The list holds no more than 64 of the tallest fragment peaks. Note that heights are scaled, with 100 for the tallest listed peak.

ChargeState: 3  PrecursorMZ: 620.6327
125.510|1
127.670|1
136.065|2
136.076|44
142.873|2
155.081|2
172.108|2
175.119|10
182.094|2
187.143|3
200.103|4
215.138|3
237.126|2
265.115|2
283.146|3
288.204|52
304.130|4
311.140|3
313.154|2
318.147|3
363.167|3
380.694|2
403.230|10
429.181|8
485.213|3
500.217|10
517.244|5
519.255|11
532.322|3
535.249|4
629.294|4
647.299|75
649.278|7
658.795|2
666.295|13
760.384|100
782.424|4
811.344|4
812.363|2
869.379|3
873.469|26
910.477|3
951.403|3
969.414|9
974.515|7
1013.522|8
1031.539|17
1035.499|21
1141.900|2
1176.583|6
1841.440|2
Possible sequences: {"QAYTAMYGTLLEDDLR": "confident, 99%"}
Modified residues: none
Molecular formula: C81H126N20O28S
Precursor mass error: -0.5 ppm
Share of listed intensity explained: 78%
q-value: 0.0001
From protein: Annexin (LOC113504468, A0A7E5WPC2)
Protein positions: 282-297
Species: Trichoplusia ni
Interpreted peaks:
- 175.119: y1
- 288.204: y2
- 403.230: y3
- 647.299: y5
- 760.384: y6
- 380.694: y6^2+
- 873.469: y7
- 974.515: y8
- 1031.539: y9
- 200.103: b2
- 363.167: b3
- 535.249: b5
- 666.295: b6
- 629.294: y5-18
- 1013.522: y9-18
- 1176.583: y10-18
- 182.094: b2-18
- 517.244: b5-18
- 811.344: b7-18
- 969.414: b9-18
- 172.108: a2
- 187.143: internal TL-28
- 215.138: internal TL
- 136.076: Imm-Y

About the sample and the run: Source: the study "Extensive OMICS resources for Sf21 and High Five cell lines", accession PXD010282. The study's record names Spodoptera frugiperda and Trichoplusia ni. Conditions of this sample: strain: High Five; material: cells; extract: tryptic peptides, high pH reversed-phase prefractionated; method: MaxQuant Andromeda peak list, HCD FTMS. The proteins had been digested by trypsin. Fragment peaks have been charge-reduced to 1+ wherever their charge could be determined.